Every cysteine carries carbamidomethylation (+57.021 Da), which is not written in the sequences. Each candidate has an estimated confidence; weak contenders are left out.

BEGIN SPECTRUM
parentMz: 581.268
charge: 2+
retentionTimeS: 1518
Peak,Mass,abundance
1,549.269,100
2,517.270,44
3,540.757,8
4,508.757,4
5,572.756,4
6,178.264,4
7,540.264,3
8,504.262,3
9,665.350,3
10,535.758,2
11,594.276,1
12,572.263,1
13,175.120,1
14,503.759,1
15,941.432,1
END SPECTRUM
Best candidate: RGNHEVM[+15.9949]M[+15.9949]R
ID confidence: 90%
Alternative assignments: none
Modified residues: oxidation on M7 and oxidation on M8
Formula: C44H76N18O15S2
Calculated mass: 1160.5179 Da
Cleavages seen: 2 of 8
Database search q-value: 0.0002
Organism: Rhizobium etli
Observed mass: 1160.521 Da
Stretches of unproven order: R1-E5, V6-M8
Assigned peaks: y1 = 175.120 | y4-CH4SO = 504.262 | parent-CH4SO²⁺ = 549.269 | parent-H2O²⁺ = 572.263 | parent-NH3²⁺ = 572.756 | b5 = 594.276 | y8-CH4SO = 941.432

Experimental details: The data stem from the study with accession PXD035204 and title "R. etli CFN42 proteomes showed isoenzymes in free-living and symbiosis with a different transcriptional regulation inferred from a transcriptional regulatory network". Sample origin: Rhizobium etli CFN 42. Sample details: strain: CFN42; material: bacteroids from root nodules; setting: symbiosis with Phaseolus vulgaris; time: 18 days post-inoculation. Digested with trypsin. Instrument and fragmentation method: LTQ, HCD.